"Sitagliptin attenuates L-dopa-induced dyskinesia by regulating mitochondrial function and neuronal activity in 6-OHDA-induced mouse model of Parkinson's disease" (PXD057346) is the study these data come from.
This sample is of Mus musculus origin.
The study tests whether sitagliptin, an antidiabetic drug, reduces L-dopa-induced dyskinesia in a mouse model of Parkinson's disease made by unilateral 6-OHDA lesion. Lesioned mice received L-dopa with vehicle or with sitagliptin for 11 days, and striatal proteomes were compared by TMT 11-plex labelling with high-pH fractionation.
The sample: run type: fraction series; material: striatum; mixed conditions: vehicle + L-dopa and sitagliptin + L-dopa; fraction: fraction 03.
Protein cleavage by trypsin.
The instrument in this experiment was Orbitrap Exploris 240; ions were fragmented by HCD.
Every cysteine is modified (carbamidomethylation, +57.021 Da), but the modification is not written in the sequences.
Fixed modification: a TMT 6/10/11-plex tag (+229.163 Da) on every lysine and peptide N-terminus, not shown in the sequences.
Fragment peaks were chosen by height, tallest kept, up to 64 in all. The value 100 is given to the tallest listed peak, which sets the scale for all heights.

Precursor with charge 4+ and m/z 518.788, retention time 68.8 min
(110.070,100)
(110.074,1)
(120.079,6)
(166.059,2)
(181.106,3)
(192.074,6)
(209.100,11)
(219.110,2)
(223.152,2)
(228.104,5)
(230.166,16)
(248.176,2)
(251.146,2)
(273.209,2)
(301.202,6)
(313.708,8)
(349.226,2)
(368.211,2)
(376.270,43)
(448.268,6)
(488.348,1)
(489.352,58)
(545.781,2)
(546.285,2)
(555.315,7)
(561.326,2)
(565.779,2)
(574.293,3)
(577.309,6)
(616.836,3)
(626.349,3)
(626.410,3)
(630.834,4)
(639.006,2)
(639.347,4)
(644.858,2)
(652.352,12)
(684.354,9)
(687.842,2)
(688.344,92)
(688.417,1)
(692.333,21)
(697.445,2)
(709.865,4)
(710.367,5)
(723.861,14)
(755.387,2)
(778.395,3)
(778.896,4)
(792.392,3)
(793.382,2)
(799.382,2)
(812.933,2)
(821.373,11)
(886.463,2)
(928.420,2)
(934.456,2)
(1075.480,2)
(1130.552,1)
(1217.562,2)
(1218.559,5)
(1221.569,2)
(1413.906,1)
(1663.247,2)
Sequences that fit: {"AFEDELRGLDAHLK": "very strong, 99%"}
Formula: C87[13C]8H152N22[15N]2O27
Backbone bonds with an ion: 13 of 13
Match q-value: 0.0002
Protein match: Spectrin beta chain, erythrocytic (Sptb, P15508)
Order not shown by the fragments: none
Peak labels: 376.270 y1 | 489.352 y2 | 626.410 y3 | 313.708 y3++ | 697.445 y4 | 349.226 y4++ | 812.933 y12++ | 886.463 y13++ | 301.202 b1 | 448.268 b2 | 577.309 b3 | 692.333 b4 | 821.373 b5 | 934.456 b6 | 545.781 b7++ | 574.293 b8++ | 630.834 b9++ | 688.344 b10++ | 723.861 b11++ | 792.392 b12++ | 561.326 y8-NH3++ | 1130.552 b8-NH3 | 565.779 b8-NH3++ | 273.209 a1 | 793.382 a5 | 181.106 internal AH-CO | 209.100 internal AH | 223.152 internal HL-CO | 251.146 internal HL | 110.070 imm. H | 120.079 imm. F | 230.166 tag ion | 546.285 b7++ 13C